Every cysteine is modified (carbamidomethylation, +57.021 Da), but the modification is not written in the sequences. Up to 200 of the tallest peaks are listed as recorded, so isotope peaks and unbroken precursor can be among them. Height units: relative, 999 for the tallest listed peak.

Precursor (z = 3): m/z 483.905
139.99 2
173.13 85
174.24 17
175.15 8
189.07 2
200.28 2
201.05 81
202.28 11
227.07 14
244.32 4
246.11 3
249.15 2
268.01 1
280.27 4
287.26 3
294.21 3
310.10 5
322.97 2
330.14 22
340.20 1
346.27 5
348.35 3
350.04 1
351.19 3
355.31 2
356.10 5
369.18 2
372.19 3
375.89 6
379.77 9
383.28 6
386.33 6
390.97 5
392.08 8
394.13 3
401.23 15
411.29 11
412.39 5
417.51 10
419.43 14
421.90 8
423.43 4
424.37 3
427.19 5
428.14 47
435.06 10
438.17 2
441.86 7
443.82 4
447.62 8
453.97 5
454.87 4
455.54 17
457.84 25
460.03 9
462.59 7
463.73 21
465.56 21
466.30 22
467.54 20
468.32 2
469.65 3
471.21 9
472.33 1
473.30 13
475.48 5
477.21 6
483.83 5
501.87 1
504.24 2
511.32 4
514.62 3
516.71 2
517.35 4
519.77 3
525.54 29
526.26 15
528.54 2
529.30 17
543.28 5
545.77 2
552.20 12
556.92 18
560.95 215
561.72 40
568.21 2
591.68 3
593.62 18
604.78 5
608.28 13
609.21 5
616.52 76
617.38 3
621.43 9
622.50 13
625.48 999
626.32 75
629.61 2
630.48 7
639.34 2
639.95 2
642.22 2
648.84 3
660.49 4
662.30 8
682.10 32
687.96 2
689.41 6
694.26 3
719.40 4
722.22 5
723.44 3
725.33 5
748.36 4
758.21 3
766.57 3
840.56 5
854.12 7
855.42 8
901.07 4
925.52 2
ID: SLEADNQRLEM[Oxidation]K
Estimated confidence: very high
Modified residues: oxidation on M11; Theoretical neutral mass: 1448.6929 Da; Matched intensity: 62%; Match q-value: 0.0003; Order not shown by the fragments: D5-R8, L9-K12
Identified fragments: {"525.54": "y8 2+", "560.95": "y9 2+", "625.48": "y10 2+", "682.10": "y11 2+", "201.05": "b2", "330.14": "b3", "457.84": "b8 2+", "173.13": "a2"}

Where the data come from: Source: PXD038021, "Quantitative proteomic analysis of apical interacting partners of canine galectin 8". The biological material was derived from Canis lupus familiaris. Recorded for this sample: treatment: GST-galectin 8 pull-down; extract: apical biotinylation and two-step affinity purification. Proteins were cut into peptides with trypsin. These are CID spectra acquired on LTQ Orbitrap Elite. Expect fragment mass errors of up to 0.5 m/z.